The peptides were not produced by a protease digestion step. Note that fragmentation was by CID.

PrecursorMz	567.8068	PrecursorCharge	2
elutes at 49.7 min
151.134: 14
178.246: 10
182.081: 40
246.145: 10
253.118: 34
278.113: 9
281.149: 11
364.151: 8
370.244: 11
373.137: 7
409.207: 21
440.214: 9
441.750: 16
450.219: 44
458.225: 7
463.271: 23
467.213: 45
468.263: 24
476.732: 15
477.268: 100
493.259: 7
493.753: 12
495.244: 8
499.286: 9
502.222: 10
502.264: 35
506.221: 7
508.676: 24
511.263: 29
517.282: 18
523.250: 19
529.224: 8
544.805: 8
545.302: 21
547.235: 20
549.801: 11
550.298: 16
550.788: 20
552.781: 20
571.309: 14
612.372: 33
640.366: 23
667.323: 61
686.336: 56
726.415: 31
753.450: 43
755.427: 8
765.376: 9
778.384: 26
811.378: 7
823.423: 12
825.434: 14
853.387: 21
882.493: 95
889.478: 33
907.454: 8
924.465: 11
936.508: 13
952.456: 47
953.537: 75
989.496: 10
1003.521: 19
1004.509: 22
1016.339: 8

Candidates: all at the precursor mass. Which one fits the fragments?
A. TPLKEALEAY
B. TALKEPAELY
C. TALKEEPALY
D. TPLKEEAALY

Candidate A, TPLKEALEAY. The number of matched b and y ions is 12 for A, 6 for B, 4 for C and 6 for D.

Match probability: 99%
Ions assigned: 182.081 -> y1, 253.118 -> y2, 364.151 -> y3-18, 441.750 -> b8(2+), 468.263 -> b9-18(2+), 477.268 -> b9(2+), 495.244 -> y4, 517.282 -> y9(2+), 640.366 -> b6, 753.450 -> b7, 823.423 -> y7, 882.493 -> b8, 936.508 -> y8, 953.537 -> b9
Likely co-fragmented peptide: KLQELNYNL (2+), giving 246.145 -> y2, 370.244 -> b3, 409.207 -> y3, 499.286 -> b4, 523.250 -> y4, 612.372 -> b5, 726.415 -> b6, 765.376 -> y6, 889.478 -> b7, 1003.521 -> b8